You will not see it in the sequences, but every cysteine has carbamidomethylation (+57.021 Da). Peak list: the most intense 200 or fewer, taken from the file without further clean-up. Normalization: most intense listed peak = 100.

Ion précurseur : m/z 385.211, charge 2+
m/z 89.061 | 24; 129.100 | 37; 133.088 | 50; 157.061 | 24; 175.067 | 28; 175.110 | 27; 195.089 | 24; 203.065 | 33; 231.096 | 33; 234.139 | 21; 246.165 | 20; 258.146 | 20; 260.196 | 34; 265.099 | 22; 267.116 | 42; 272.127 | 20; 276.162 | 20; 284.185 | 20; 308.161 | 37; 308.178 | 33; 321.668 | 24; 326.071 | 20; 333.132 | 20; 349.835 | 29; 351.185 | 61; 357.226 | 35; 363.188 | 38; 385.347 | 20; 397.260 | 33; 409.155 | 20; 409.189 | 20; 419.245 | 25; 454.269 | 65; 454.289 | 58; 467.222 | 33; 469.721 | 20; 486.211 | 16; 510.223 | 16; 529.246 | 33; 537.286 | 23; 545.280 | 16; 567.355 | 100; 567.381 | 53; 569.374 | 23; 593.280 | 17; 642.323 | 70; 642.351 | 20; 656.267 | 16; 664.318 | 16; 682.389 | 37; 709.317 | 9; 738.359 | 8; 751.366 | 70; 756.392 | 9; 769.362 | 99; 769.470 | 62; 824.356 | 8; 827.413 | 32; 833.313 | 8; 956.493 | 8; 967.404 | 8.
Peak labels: y1-18 = 129.100; b2 = 203.065; y2 = 260.196; y5^2+ = 284.185; y3 = 397.260; y4 = 454.269; b5 = 510.223; y5 = 567.355; y6 = 682.389
Candidate: SDLGHLK
Estimated probability: 0.98
Modifications: none
Molecular formula: C33H56N10O11
Share of listed intensity explained: 20%

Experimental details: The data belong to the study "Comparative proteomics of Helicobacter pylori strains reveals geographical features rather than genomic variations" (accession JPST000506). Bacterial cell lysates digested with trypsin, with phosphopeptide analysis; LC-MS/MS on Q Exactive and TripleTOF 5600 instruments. Sample conditions: organism: Helicobacter pylori. The digestion used trypsin.